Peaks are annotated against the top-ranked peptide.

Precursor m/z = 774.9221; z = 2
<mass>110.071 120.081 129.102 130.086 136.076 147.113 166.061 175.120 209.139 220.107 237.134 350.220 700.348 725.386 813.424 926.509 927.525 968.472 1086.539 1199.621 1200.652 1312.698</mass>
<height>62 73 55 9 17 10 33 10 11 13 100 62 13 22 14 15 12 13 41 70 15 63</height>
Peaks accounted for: imm. H = 110.071, imm. F = 120.081, imm. Y = 136.076, y1 = 175.120, a2 = 209.139, b2 = 237.134, b3 = 350.220, y6 = 700.348, y12(2+) = 725.386, y7 = 813.424, y8 = 926.509, y9 = 1086.539, y10 = 1199.621, y11 = 1312.698
Best candidate: VHLLC[Carbamidomethyl]LLASGFYR [high]
Theoretical neutral mass: 1547.8283 Da
Error: +0.9 ppm
Cleavages seen: 8 of 12
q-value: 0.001
Source protein: DNA repair protein complementing XP-C cells homolog (Xpc, P51612)
Location: 204-216
Organism: Mus musculus
Measured neutral mass: 1547.830 Da
Order not fixed by the main ion series: A8-Y12

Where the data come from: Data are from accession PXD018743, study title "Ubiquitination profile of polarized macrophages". The sample material stems from Mus musculus. Sample details: material: macrophages; treatment: lipopolysaccharide; extract: K-ε-GG ubiquitin remnant peptide enrichment. Enzyme used for proteolysis: trypsin. Precursors were fragmented using HCD; instrument: Q Exactive.